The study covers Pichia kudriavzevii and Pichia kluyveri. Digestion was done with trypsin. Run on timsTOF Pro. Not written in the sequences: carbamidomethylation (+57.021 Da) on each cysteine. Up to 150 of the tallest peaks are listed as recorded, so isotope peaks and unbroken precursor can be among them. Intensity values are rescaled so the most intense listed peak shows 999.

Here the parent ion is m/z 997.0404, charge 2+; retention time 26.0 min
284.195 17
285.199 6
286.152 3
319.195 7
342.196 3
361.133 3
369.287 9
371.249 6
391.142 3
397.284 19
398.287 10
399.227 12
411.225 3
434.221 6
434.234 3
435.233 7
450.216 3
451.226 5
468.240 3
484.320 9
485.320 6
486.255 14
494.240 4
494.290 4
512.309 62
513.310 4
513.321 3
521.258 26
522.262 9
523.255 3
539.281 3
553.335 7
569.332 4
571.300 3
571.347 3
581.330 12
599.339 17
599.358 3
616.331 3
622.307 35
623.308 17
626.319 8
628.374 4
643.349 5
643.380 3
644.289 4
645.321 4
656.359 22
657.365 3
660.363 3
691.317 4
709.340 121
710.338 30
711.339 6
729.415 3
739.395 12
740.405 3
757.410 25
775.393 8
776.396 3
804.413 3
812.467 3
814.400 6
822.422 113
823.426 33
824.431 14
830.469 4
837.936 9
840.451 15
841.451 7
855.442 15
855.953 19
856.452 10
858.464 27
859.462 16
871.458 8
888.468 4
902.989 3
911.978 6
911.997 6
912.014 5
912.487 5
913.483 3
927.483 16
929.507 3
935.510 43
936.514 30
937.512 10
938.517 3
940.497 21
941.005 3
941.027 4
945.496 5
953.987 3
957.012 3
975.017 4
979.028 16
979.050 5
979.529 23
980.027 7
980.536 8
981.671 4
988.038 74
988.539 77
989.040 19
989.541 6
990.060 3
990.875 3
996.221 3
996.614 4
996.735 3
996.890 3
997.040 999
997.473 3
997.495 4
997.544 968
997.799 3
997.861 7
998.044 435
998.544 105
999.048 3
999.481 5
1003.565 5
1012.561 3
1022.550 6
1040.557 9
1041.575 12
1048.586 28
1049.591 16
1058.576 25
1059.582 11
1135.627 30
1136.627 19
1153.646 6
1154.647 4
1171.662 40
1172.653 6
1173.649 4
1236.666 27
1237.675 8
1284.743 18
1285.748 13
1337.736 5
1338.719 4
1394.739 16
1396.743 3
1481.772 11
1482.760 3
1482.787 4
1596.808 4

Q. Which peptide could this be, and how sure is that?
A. IGLLDSGTTSLILSTSDATK
Confidence in the match: 99%

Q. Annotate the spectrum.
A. 319.195 y3, 434.221 y4, 521.258 y5, 622.307 y6, 709.340 y7, 822.422 y8, 935.510 y9, 1048.586 y10, 1135.627 y11, 1236.666 y12, 1337.736 y13, 1394.739 y14, 1481.772 y15, 1596.808 y16, 855.442 y17²⁺, 911.978 y18²⁺, 940.497 y19²⁺, 284.195 b3, 397.284 b4, 512.309 b5, 599.339 b6, 656.359 b7, 757.410 b8, 858.464 b9, 945.496 b10, 1058.576 b11, 1171.662 b12, 1284.743 b13, 691.317 y7-H2O, 804.413 y8-H2O, 660.363 y13-H2O²⁺, 902.989 y18-H2O²⁺, 494.290 b5-H2O, 581.330 b6-H2O, 739.395 b8-H2O, 840.451 b9-H2O, 927.483 b10-H2O, 1040.557 b11-H2O, 1153.646 b12-H2O, 369.287 a4, 571.347 a6, 729.415 a8, 830.469 a9, 988.038 parent-H2O²⁺, 997.040 parent²⁺, 399.227 internal-GLLD, 285.199 b3 M+1, 398.287 b4 M+1, 513.310 b5 M+1, 522.262 y5 M+1, 623.308 y6 M+1, 657.365 b7 M+1, 710.338 y7 M+1, 711.339 y7 M+2, 740.405 b8-H2O M+1, 823.426 y8 M+1, 824.431 y8 M+2, 841.451 b9-H2O M+1, 859.462 b9 M+1, 912.487 y18²⁺ M+1, 936.514 y9 M+1, 937.512 y9 M+2, 938.517 y9 M+3, 941.005 y19²⁺ M+1, 988.539 parent-H2O²⁺ M+1, 989.040 parent-H2O²⁺ M+2, 989.541 parent-H2O²⁺ M+3, 997.544 parent²⁺ M+1, 998.044 parent²⁺ M+2, 998.544 parent²⁺ M+3, 1049.591 y10 M+1, 1059.582 b11 M+1, 1136.627 y11 M+1, 1154.647 b12-H2O M+1, 1237.675 y12 M+1, 1285.748 b13 M+1, 1482.787 y15 M+1

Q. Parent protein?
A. Peptidase A1 domain-containing protein (CAS74_000194, A0A099P6D6, Pichia kudriavzevii), residues 296 to 315; the same sequence is also encoded elsewhere (other genes: 3).